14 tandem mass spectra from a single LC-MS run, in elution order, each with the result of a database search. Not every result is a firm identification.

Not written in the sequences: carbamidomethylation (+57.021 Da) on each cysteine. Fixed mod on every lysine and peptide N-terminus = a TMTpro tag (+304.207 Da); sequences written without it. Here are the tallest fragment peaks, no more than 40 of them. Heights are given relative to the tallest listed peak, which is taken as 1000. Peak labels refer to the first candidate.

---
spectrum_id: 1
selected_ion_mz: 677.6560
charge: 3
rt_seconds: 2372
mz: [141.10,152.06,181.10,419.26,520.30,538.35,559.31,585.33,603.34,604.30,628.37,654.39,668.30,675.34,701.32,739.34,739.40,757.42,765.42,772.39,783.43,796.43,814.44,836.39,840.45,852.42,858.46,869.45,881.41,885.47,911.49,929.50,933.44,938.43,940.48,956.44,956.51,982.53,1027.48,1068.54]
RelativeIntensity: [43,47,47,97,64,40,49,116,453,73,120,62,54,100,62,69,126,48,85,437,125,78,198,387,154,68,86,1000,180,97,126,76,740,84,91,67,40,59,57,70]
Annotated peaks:
b1: 419.26
b2: 520.30
b3-H3PO4: 603.34
y6-CH4SO: 604.30
y6: 668.30
y7-CH4SO: 675.34
b3: 701.32
y7: 739.34
y8-CH4SO: 772.39
y8: 836.39
b6-H3PO4: 858.46
y9-CH4SO: 869.45
b5-H2O: 881.41
b7-H3PO4: 929.50
y9: 933.44
b6-H2O: 938.43
y10-CH4SO: 940.48
b6: 956.44
b7: 1027.48
y12-CH4SO: 1068.54
Leading candidate: NTT[Phospho]PTGAAPPAGM[Oxidation]TSTR
Conf.: fairly high
Also possible: none found
Error: -0.1 ppm
Precursor neutral mass: 2029.946 Da

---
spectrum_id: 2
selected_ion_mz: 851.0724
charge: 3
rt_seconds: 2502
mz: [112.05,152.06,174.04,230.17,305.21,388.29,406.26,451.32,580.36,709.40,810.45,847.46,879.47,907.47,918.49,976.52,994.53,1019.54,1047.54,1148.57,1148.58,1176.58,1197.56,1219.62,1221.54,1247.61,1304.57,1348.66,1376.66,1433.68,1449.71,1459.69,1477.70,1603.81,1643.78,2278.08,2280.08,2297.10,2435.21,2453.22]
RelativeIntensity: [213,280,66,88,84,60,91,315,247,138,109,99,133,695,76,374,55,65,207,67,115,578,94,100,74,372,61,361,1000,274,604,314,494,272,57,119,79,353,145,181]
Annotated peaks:
cleaved tag: 305.21
y1: 451.32
y2: 580.36
y3: 709.40
y4: 810.45
b4: 847.46
y5-H3PO4: 879.47
b5: 918.49
y6-H3PO4: 976.52
a6: 1019.54
b6: 1047.54
a7: 1148.58
b7: 1176.58
a8: 1219.62
b8: 1247.61
a9: 1348.66
b9: 1376.66
a10: 1449.71
b10-H2O: 1459.69
b10: 1477.70
b12-H3PO4: 1643.78
Leading candidate: REQEAEEAETPS[Phospho]TEEK
Conf.: fairly high
Also possible: none found
Error: -1.2 ppm
Precursor neutral mass: 2550.195 Da

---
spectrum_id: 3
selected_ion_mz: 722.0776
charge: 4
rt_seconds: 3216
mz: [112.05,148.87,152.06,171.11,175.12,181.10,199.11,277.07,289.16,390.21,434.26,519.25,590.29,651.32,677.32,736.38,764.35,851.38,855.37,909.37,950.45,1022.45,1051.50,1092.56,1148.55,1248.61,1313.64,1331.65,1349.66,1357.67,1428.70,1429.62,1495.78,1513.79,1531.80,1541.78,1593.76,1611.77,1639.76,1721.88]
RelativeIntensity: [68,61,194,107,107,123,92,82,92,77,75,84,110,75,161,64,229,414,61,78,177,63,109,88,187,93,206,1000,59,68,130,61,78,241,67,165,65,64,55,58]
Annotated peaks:
y1: 175.12
y3: 390.21
b1: 434.26
y4: 519.25
y5: 590.29
y6: 677.32
y7: 764.35
y8: 851.38
y9: 950.45
y10: 1051.50
b7: 1092.56
y11: 1148.55
b9-H3PO4: 1248.61
b10-H3PO4: 1429.62
b12-H3PO4: 1639.76
Leading candidate: EQGTESRSS[Phospho]T[Phospho]PLPTVSSSAENTR
Conf.: low
Also possible: EQGTESRS[Phospho]ST[Phospho]PLPTVSSSAENTR [very low]; EQGT[Phospho]ESRSST[Phospho]PLPTVSSSAENTR [very low]; EQGTES[Phospho]RSST[Phospho]PLPTVSSSAENTR [very low]
Localization is not certain.
Precursor neutral mass: 2884.281 Da

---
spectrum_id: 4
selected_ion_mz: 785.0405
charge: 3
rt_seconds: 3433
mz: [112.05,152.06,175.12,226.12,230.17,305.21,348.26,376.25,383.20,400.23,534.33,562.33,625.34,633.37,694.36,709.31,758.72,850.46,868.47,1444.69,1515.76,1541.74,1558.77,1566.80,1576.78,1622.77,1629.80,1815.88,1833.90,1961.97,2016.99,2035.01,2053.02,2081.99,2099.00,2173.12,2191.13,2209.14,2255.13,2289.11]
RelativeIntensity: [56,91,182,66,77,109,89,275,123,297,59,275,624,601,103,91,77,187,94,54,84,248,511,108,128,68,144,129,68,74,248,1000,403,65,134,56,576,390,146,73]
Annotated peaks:
y1: 175.12
cleaved tag: 305.21
a1: 348.26
b1: 376.25
y3-NH3: 383.20
y3: 400.23
a2: 534.33
b2: 562.33
y5: 625.34
b3: 633.37
y6-H3PO4: 694.36
y7-H3PO4: 850.46
y15-H3PO4: 1622.77
Leading candidate: AWAPPASSM[Oxidation]ADRS[Phospho]PQPQR
Conf.: medium
Also possible: AWAPPAS[Phospho]SM[Oxidation]ADRSPQPQR [very low]; AWAPPASS[Phospho]M[Oxidation]ADRSPQPQR [very low]
Localization is not certain.
Precursor neutral mass: 2352.100 Da

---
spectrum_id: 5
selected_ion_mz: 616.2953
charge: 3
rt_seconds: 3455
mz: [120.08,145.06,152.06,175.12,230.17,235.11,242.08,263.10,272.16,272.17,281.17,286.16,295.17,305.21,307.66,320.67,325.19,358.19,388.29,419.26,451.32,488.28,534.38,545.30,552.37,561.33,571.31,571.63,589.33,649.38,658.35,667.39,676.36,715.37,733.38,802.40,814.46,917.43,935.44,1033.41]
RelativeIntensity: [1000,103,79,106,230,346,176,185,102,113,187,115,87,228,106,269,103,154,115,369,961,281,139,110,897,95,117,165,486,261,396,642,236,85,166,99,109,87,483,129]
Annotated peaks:
imm(F): 120.08
int. SG: 145.06
int. DF-CO: 235.11
int. DF: 263.10
cleaved tag: 305.21
y3-H2O 2+: 325.19
b1: 419.26
y1: 451.32
b2-H3PO4: 488.28
y2: 552.37
b3-H3PO4: 589.33
y3-H2O: 649.38
y3: 667.39
b4-H3PO4: 676.36
b5-H3PO4: 733.38
y4: 814.46
b7-H3PO4: 935.44
b7: 1033.41
Leading candidate: NS[Phospho]TSGSDFDTK
Conf.: fairly high
Also possible: NST[Phospho]SGSDFDTK [very low]
Localization is not certain.
Error: -0.1 ppm
Precursor neutral mass: 1845.864 Da

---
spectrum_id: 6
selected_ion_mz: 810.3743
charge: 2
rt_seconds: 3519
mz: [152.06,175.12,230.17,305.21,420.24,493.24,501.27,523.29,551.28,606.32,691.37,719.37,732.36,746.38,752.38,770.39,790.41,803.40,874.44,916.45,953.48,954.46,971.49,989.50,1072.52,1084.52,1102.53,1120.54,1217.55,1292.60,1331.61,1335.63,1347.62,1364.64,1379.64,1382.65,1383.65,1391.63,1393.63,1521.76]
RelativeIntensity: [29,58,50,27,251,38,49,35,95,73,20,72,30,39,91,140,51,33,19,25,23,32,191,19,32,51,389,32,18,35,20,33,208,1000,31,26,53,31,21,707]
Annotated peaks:
y1: 175.12
cleaved tag: 305.21
b1: 420.24
y5: 493.24
a2: 523.29
b2: 551.28
y6: 606.32
a4: 691.37
b4: 719.37
y8-H3PO4: 732.36
b5: 790.41
y9-H3PO4: 803.40
y10-H3PO4: 874.44
b7-H3PO4: 916.45
y11-H3PO4: 971.49
y12-H3PO4: 1102.53
Leading candidate: DMPAAGS[Phospho]LGSSSR
Conf.: high
Also possible: none found
Error: -0.4 ppm
Precursor neutral mass: 1618.734 Da

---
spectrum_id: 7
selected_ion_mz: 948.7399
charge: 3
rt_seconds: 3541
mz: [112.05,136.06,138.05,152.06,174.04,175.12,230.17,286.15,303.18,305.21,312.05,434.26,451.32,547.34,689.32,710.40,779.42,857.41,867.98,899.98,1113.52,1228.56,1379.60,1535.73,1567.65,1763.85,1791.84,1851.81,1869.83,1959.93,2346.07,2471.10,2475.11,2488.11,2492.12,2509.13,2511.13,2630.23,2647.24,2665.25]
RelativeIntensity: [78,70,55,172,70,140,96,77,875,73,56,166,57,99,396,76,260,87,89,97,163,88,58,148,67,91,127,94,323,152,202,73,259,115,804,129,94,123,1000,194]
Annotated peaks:
y1: 175.12
y2-NH3: 286.15
y2: 303.18
cleaved tag: 305.21
b1: 434.26
b2: 547.34
y6: 689.32
b3: 710.40
b4-H3PO4: 779.42
y8-H3PO4: 857.41
y11-H3PO4: 1113.52
y12-H3PO4: 1228.56
b11-H3PO4: 1535.73
b14-H3PO4: 1791.84
y18-H3PO4: 1869.83
Leading candidate: ELYS[Phospho]PSGERDDAGQVS[Phospho]PSSDQR
Conf.: fairly high
Also possible: none found
Error: +0.2 ppm
Precursor neutral mass: 2843.198 Da

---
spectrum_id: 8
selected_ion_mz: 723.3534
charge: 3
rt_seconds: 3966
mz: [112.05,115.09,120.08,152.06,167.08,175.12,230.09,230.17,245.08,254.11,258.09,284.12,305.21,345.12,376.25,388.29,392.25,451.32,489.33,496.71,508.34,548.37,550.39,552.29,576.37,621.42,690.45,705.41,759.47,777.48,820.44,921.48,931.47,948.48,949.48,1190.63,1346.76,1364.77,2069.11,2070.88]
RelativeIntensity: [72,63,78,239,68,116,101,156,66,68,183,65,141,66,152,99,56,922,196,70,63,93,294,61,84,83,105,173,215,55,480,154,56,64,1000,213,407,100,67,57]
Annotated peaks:
int. PC-CO: 230.09
int. ED: 245.08
int. PC: 258.09
cleaved tag: 305.21
int. PCS: 345.12
b1: 376.25
y1: 451.32
b2: 489.33
a3: 548.37
y2: 550.39
b3: 576.37
y3: 621.42
y4-H3PO4: 690.45
b4: 705.41
y5-H3PO4: 777.48
b5: 820.44
a6: 921.48
b6-H2O: 931.47
b6: 949.48
Leading candidate: ALSEDEPCSSS[Phospho]AVK
Conf.: medium
Also possible: ALSEDEPCSS[Phospho]SAVK [very low]; ALSEDEPCS[Phospho]SSAVK [very low]
Localization is not certain.
Precursor neutral mass: 2167.038 Da

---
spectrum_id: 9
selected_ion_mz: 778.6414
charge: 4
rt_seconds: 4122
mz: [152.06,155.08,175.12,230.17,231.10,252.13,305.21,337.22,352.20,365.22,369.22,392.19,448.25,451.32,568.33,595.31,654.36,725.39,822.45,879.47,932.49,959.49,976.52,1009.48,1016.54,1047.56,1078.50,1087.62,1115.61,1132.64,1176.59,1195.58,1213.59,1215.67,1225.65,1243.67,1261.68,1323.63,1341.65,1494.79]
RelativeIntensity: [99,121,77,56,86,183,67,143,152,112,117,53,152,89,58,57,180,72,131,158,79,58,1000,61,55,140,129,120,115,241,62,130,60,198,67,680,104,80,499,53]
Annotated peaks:
int. PG: 155.08
y1: 175.12
int. TE: 231.10
int. PPG: 252.13
cleaved tag: 305.21
y3-NH3: 352.20
int. PPGL: 365.22
y3: 369.22
int. PPGLTE: 595.31
y6: 654.36
y7: 725.39
y8: 822.45
y9: 879.47
y10-NH3: 959.49
y10: 976.52
b6-H2O: 1009.48
b7-H3PO4: 1016.54
y11: 1047.56
b8-H3PO4: 1115.61
y12: 1176.59
b8-H2O: 1195.58
b8: 1213.59
b9-H3PO4: 1243.67
b9-H2O: 1323.63
b9: 1341.65
b12-H3PO4: 1494.79
Leading candidate: RT[Phospho]PSNSSVQPPGLTEEAPGPASPTPPR
Conf.: low
Also possible: RTPS[Phospho]NSSVQPPGLTEEAPGPASPTPPR [very low]; RTPSNS[Phospho]SVQPPGLTEEAPGPASPTPPR [very low]
Localization is not certain.
Precursor neutral mass: 3110.536 Da

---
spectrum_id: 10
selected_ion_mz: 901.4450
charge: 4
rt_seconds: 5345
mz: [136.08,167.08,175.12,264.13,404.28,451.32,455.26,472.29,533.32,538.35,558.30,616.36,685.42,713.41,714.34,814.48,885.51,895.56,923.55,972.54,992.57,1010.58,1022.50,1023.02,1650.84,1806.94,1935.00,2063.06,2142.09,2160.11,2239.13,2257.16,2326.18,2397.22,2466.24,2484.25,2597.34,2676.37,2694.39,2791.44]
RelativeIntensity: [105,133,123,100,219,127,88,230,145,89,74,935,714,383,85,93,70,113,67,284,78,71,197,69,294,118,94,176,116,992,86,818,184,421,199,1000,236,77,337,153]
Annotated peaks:
y1: 175.12
b1: 404.28
y4-NH3: 455.26
y4: 472.29
b2: 533.32
b3-H3PO4: 616.36
b4-H3PO4: 713.41
b3: 714.34
y7: 814.48
y8: 885.51
b6-H3PO4: 923.55
y9: 972.54
b7-H3PO4: 1010.58
y20-H2O 2+: 1023.02
y17: 1650.84
y18: 1806.94
y19: 1935.00
y20: 2063.06
y21-H2O: 2142.09
y21: 2160.11
y22: 2257.16
y23-H3PO4: 2326.18
y24-H3PO4: 2397.22
y25-H3PO4: 2484.25
y26-H3PO4: 2597.34
y27-H3PO4: 2694.39
y28-H3PO4: 2791.44
Leading candidate: VET[Phospho]PPLSAS[Phospho]PPQQRPPGPGTGDSAQTLPSLR
Conf.: high
Also possible: none found
Error: +0.2 ppm
Precursor neutral mass: 3601.751 Da

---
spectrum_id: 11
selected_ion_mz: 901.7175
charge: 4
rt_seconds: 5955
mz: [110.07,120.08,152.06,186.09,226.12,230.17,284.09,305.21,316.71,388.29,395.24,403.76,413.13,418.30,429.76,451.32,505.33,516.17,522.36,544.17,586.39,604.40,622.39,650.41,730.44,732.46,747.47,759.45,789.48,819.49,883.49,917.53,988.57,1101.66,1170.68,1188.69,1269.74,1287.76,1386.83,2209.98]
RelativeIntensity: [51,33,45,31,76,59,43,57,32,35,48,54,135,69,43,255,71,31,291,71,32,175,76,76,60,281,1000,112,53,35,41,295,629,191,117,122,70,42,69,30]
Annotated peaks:
int. QG: 186.09
int. PQ: 226.12
cleaved tag: 305.21
b1: 418.30
y1: 451.32
b2: 505.33
y2: 522.36
b3-H2O: 586.39
b3: 604.40
y3: 650.41
y4-NH3: 730.44
b4: 732.46
y4: 747.47
b5: 789.48
b6: 917.53
b7: 988.57
b8: 1101.66
b9-H2O: 1170.68
b9: 1188.69
b10-H2O: 1269.74
b10: 1287.76
b11: 1386.83
Leading candidate: LSVQGQAISVVGSQSTM[Oxidation]S[Phospho]PLEEEVPQAK
Conf.: low
Also possible: LSVQGQAISVVGS[Phospho]QSTM[Oxidation]SPLEEEVPQAK [very low]; LSVQGQAISVVGSQS[Phospho]TM[Oxidation]SPLEEEVPQAK [very low]; LSVQGQAISVVGSQST[Phospho]M[Oxidation]SPLEEEVPQAK [very low]
Localization is not certain.
Precursor neutral mass: 3602.841 Da

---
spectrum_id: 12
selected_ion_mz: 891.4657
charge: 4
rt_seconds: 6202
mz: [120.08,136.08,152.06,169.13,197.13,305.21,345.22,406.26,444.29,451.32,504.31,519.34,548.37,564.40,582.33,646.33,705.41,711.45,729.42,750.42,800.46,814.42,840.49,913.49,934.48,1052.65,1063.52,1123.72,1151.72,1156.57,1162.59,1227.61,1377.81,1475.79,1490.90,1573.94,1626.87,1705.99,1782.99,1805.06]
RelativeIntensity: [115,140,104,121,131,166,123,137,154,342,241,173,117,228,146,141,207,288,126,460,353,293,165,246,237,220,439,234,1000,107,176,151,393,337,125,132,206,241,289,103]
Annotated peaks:
imm(Y): 136.08
cleaved tag: 305.21
y5-CH4SO: 582.33
y5: 646.33
y7-CH4SO: 750.42
y7: 814.42
y8-CH4SO: 913.49
b8-H3PO4: 1052.65
b9-H3PO4: 1151.72
y10-CH4SO: 1156.57
y11-CH4SO: 1227.61
b11-H3PO4: 1377.81
b11: 1475.79
b12-H3PO4: 1490.90
b14-H3PO4: 1705.99
b15-H3PO4: 1805.06
Leading candidate: RPVVGAVS[Phospho]VPELTNVQLQAQDYPAPNIM[Oxidation]R
Conf.: fairly high
Also possible: none found
Error: -0.1 ppm
Precursor neutral mass: 3561.834 Da

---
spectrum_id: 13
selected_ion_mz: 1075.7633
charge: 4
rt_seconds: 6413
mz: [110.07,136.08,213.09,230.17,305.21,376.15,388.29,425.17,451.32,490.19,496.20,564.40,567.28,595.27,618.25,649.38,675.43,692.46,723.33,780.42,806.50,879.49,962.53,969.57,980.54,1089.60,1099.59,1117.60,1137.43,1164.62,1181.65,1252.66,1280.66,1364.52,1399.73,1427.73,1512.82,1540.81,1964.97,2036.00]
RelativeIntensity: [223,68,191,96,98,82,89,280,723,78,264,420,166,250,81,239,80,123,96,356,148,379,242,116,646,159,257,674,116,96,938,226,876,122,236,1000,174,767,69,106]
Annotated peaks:
imm(H): 110.07
imm(Y): 136.08
int. PD: 213.09
cleaved tag: 305.21
int. PDY: 376.15
int. PPDD: 425.17
y1: 451.32
int. PDYN: 490.19
int. PPDDA: 496.20
y2: 564.40
int. PPDDAV: 595.27
int. PDYNQ: 618.25
b4: 649.38
y3-NH3: 675.43
y3: 692.46
b5: 780.42
y4: 806.50
b6: 879.49
b7-H2O: 962.53
y5: 969.57
b7: 980.54
a8: 1089.60
b8-H2O: 1099.59
b8: 1117.60
y7-NH3: 1164.62
y7: 1181.65
a9: 1252.66
b9: 1280.66
a10: 1399.73
b10: 1427.73
a11: 1512.82
b11: 1540.81
b15: 1964.97
b16: 2036.00
Leading candidate: GTSVMVTHYFLPPDDAVQS[Phospho]DDDSGTVPDYNQLK
Conf.: low
Also possible: GTSVMVTHYFLPPDDAVQSDDDS[Phospho]GTVPDYNQLK [low]; GTSVMVTHYFLPPDDAVQSDDDSGT[Phospho]VPDYNQLK [very low]
Localization is not certain.
Precursor neutral mass: 4299.024 Da

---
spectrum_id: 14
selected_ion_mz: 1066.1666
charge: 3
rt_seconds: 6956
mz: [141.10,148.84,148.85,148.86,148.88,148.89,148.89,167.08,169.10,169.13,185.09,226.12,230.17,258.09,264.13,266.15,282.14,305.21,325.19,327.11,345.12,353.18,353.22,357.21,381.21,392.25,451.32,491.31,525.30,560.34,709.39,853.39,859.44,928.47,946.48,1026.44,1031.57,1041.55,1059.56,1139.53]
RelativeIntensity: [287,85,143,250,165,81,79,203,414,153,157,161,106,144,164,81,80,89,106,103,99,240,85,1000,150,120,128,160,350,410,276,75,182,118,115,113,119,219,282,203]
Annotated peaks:
int. PA-CO: 141.10
int. PS-H2O: 167.08
int. PA: 169.10
int. PS: 185.09
int. PAG: 226.12
int. PC: 258.09
int. PSP-H2O: 264.13
int. PAP: 266.15
int. PSP: 282.14
cleaved tag: 305.21
int. PCS-H2O: 327.11
int. PCS: 345.12
int. PSPA: 353.18
y4: 357.21
int. PVPS: 381.21
b1: 392.25
b2: 491.31
y6: 525.30
b3-H3PO4: 560.34
y8: 709.39
b6-H3PO4: 859.44
b7-H3PO4: 946.48
b7-H2O: 1026.44
b8-H3PO4: 1059.56
b8-H2O: 1139.53
Leading candidate: SVS[Phospho]PSDSLPCSLAGSPTPS[Phospho]PVPSPAPAGL
Conf.: low
Also possible: SVS[Phospho]PSDSLPCSLAGS[Phospho]PTPSPVPSPAPAGL [very low]; SVS[Phospho]PSDSLPCSLAGSPT[Phospho]PSPVPSPAPAGL [very low]
Localization is not certain.
Precursor neutral mass: 3195.478 Da

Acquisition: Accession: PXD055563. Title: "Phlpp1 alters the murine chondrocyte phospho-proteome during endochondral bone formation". Sample species: Mus musculus. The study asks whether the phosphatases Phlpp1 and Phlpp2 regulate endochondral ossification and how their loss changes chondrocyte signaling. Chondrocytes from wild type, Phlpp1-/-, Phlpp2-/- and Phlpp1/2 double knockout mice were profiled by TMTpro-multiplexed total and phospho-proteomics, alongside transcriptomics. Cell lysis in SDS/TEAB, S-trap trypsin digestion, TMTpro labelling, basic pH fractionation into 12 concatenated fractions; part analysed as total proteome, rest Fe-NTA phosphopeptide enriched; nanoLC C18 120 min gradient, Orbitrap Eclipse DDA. Recorded for this sample: material: chondrocytes; extract: phosphopeptide enriched (Fe-NTA); fraction: 01. Proteolysis was carried out with trypsin.